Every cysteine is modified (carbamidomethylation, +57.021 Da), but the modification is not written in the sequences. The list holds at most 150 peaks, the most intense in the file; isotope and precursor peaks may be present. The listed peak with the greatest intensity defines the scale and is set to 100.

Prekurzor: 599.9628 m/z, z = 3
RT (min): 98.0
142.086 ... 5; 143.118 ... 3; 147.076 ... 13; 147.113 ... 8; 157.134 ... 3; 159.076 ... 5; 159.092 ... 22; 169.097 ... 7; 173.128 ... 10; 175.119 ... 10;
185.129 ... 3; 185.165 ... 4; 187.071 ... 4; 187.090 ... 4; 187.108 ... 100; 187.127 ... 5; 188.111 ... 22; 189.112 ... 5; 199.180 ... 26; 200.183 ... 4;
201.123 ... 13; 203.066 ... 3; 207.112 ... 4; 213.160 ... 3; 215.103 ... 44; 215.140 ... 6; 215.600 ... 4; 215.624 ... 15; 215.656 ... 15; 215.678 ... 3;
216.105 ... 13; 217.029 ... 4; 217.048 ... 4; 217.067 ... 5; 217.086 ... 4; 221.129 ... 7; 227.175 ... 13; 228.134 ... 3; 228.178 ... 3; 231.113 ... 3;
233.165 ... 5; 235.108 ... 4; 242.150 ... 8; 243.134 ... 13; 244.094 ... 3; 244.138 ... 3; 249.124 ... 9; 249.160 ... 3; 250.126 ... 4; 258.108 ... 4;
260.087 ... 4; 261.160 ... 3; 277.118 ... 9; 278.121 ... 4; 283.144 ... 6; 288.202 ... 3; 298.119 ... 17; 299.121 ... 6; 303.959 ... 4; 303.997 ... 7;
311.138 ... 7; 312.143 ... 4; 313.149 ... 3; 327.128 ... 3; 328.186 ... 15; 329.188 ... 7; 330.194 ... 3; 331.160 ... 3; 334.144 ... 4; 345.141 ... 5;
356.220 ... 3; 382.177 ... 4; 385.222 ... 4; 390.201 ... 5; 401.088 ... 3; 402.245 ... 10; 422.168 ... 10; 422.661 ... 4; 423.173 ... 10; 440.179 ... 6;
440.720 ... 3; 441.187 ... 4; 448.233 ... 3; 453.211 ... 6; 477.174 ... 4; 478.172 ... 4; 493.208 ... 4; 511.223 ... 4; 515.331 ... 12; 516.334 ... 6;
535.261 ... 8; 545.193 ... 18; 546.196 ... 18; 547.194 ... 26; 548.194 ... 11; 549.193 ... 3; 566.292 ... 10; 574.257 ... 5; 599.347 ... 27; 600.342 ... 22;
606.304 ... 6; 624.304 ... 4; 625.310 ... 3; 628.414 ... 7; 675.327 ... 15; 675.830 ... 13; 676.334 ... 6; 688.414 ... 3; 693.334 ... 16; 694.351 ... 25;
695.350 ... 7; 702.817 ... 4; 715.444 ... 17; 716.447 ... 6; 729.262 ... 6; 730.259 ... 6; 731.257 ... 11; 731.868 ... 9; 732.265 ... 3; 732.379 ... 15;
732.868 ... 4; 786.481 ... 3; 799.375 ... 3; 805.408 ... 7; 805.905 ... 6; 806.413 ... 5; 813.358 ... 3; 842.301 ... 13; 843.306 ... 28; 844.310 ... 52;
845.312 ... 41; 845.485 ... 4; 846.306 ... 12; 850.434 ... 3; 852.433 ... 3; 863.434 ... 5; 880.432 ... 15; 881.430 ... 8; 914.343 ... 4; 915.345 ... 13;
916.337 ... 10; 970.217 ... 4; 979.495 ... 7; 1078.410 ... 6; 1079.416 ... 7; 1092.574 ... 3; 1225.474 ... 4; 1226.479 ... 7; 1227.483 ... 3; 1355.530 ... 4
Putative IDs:
#1 SHDILQWVLQTDSQQ 0.90
Modified residues: none | Mass error: -1.5 ppm | Measured neutral mass: 1796.867 Da | Order not shown by the fragments: S1-I4, Q10-Q14
What each peak is:
y1+: 147.076
imm(W): 159.092
y2-NH3+: 258.108
y3-NH3+: 345.141
b7++: 440.720
b4+: 453.211
b5+: 566.292
b6+: 694.351
b6+ isotope: 695.350
a7+: 852.433
b7+: 880.432
b7+ isotope: 881.430
b8+: 979.495
b9+: 1092.574

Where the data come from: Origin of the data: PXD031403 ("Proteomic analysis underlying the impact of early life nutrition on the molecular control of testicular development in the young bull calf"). Sample organism: Bos taurus. Recorded for this sample: material: testes parenchyma. Proteins were proteolysed with trypsin. Run on Q Exactive, fragmented with HCD.